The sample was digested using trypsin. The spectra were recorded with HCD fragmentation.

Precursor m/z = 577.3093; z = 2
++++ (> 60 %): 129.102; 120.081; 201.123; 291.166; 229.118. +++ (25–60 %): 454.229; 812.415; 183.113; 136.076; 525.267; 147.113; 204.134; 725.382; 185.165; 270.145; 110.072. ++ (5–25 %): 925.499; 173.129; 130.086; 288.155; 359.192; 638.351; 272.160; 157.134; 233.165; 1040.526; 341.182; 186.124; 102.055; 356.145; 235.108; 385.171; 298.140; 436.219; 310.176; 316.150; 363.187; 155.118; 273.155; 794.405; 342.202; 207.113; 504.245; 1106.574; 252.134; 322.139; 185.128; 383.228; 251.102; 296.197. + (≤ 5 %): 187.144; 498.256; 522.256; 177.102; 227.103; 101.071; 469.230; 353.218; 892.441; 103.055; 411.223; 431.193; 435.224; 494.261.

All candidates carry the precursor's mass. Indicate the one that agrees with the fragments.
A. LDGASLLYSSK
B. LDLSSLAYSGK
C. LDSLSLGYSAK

It's B: LDLSSLAYSGK.

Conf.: very high, 99%
Ions assigned: 129.102 y1-H2O; 130.086 y1-NH3; 136.076 Y immonium; 147.113 y1; 157.134 int. LA-CO; 185.128 int. LA; 186.124 y2-H2O; 201.123 a2; 204.134 y2; 207.113 int. AY-CO; 229.118 b2; 235.108 int. AY; 251.102 int. YS; 270.145 int. LSS-H2O; 272.160 int. SLA; 273.155 y3-H2O; 288.155 int. LSS; 291.166 y3; 298.140 int. DLS-H2O; 316.150 int. DLS; 322.139 int. AYS; 342.202 b3; 359.192 int. SSLA; 411.223 b4-H2O; 435.224 int. SLAY; 436.219 y4-H2O; 454.229 y4; 498.256 b5-H2O; 525.267 y5; 638.351 y6; 725.382 y7; 794.405 y8-H2O; 812.415 y8; 925.499 y9; 1040.526 y10